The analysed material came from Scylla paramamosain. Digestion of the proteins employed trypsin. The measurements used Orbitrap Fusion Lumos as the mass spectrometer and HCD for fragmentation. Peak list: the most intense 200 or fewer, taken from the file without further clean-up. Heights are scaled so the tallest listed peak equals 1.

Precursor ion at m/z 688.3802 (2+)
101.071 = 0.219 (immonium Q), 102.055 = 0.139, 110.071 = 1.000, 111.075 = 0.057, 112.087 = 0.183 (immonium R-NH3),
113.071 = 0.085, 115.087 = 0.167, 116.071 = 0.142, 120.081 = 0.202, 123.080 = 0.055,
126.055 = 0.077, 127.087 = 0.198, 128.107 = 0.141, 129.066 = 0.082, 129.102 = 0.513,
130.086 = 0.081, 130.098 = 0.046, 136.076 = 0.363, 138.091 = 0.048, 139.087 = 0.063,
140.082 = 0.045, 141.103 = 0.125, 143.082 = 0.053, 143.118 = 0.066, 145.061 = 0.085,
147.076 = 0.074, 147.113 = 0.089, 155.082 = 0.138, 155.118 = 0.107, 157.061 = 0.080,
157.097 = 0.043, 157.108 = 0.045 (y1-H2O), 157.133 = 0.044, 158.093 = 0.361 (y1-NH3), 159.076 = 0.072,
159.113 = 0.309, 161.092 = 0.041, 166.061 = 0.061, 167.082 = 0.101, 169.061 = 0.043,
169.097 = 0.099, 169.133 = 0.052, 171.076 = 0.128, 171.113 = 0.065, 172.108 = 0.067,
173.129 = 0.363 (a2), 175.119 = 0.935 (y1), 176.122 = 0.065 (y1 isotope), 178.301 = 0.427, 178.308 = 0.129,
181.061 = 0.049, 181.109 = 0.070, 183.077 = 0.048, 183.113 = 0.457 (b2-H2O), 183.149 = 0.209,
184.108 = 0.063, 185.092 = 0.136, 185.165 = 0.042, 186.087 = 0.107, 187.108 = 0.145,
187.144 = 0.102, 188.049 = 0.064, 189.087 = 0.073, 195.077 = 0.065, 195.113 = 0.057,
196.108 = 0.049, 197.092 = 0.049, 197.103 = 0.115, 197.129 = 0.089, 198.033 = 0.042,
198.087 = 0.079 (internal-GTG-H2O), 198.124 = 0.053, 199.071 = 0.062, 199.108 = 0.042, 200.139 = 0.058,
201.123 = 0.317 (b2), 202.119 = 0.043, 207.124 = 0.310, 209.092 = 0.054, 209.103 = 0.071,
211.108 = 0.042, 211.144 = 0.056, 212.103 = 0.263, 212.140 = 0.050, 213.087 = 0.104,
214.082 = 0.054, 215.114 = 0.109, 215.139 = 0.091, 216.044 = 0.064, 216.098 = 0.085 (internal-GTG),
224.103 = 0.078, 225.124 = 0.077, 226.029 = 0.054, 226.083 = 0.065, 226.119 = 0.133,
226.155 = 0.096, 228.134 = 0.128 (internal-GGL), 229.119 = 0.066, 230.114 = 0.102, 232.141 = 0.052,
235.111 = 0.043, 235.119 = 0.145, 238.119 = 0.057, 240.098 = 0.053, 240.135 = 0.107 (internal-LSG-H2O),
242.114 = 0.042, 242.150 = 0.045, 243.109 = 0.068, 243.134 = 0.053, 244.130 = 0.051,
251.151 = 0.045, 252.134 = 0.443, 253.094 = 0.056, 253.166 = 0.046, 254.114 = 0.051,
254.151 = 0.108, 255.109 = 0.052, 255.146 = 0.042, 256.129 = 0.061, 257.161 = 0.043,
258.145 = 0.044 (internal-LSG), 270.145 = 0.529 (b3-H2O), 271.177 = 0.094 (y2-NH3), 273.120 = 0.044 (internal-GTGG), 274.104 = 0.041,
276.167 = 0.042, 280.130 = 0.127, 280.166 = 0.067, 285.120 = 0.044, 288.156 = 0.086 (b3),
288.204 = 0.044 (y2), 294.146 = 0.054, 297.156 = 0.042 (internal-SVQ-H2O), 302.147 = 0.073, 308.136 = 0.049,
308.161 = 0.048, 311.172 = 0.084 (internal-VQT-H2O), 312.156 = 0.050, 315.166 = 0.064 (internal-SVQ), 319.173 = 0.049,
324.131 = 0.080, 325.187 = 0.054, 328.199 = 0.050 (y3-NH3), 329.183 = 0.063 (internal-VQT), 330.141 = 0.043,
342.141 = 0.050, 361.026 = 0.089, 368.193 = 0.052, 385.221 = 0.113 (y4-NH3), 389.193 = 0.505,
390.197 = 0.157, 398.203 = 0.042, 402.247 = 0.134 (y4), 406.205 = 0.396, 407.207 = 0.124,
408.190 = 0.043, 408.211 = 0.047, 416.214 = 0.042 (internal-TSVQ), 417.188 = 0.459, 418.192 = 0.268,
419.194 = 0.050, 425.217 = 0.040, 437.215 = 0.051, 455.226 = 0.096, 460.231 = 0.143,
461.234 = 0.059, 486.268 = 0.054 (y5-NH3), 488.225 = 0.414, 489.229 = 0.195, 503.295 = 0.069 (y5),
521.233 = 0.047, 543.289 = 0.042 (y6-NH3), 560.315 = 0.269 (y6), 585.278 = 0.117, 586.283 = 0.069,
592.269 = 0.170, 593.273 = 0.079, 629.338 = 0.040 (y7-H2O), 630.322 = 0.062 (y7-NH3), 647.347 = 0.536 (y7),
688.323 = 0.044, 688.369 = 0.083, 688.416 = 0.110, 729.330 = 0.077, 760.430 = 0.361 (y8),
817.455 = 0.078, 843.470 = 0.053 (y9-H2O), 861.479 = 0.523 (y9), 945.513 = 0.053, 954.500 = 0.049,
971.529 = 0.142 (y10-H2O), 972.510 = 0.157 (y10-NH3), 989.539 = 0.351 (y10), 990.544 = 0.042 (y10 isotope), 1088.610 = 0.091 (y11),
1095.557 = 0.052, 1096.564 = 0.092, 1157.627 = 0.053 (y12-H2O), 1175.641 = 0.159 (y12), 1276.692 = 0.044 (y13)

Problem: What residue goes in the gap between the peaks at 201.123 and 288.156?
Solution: The gap comes to 87.033. The residue that fits is serine (S), residue mass 87.032.

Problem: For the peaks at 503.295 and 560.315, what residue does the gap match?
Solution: The residue matching the gap of 57.020 is glycine (G), residue mass 57.021.

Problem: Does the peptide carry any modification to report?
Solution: No, none to report.

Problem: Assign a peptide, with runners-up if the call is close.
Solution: VTSVQTLSGTGGLR
Assignment confidence: secure, 99%

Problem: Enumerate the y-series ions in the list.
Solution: y1, y2, y4, y5, y6, y7, y8, y9, y10, y11, y12 and y13.

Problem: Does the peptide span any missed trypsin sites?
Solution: Zero.

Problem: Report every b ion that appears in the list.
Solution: b2 and b3.